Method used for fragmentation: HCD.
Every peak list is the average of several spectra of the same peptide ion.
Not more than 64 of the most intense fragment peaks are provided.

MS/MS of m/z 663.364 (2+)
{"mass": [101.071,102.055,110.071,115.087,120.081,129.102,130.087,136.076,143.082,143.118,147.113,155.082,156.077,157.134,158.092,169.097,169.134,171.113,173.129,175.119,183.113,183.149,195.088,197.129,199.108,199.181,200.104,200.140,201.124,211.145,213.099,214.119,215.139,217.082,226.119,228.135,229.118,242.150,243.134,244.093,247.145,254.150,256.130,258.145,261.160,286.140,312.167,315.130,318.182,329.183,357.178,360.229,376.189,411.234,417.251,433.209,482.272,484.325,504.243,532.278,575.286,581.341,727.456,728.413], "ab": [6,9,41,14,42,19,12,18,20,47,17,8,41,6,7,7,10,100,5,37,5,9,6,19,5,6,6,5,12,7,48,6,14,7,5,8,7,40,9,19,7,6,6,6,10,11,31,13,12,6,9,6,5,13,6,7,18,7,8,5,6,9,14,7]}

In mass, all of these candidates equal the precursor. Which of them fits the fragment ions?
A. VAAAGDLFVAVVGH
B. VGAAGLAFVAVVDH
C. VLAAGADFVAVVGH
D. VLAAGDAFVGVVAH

Answer: A

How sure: very strong, 99%
Labelled peaks: 171.113: b2 | 213.099: y2 | 143.118: a2 | 120.081: immonium F | 110.071: immonium H | 156.077: y1 | 242.150: b3 | 312.167: y3 | 143.082: internal AA | 244.093: internal AGD | 482.272: y5 | 115.087: internal AA-CO | 411.234: y4 | 315.130: internal AAGD | 201.124: internal DL-CO | 318.182: internal FVA | 286.140: internal GDL | 261.160: internal LF | 357.178: internal AGDL | 581.341: y6 | 728.413: y7 | 229.118: internal DL | 247.145: internal FV | 433.209: internal GDLF | 214.119: internal AAA | 195.088: y2-H2O | 417.251: internal FVAV | 200.104: internal AAG | 360.229: internal LFV | 376.189: internal DLF